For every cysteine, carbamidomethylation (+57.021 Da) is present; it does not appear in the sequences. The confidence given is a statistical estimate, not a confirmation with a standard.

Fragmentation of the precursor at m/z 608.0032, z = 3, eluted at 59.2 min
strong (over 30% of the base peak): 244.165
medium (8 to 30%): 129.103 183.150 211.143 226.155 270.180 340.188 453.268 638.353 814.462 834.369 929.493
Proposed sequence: AAPLELANIDTDQIIPK
Conf.: low
Observed mass: 1820.988 Da
Ion assignments: y2 (244.165), int PLE (340.188), int PLEL (453.268), y8 (929.493), int PL-CO (183.150), int PLELAN (638.353), y1-H2O (129.103), y7 (814.462), y2-H2O (226.155), int PL (211.143)

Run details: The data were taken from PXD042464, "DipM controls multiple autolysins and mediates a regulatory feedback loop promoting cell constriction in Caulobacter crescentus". Material from Caulobacter vibrioides was analysed. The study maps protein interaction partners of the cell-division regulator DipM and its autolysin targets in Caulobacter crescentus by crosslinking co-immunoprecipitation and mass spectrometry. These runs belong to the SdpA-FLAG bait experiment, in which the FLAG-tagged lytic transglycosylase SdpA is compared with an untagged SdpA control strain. Conditions of this sample: strain: NA1000 derivative; material: cells; extract: anti-FLAG co-immunoprecipitation after formaldehyde crosslinking. The protease here was trypsin. Mass spectrometer Q Exactive Plus, fragmentation HCD.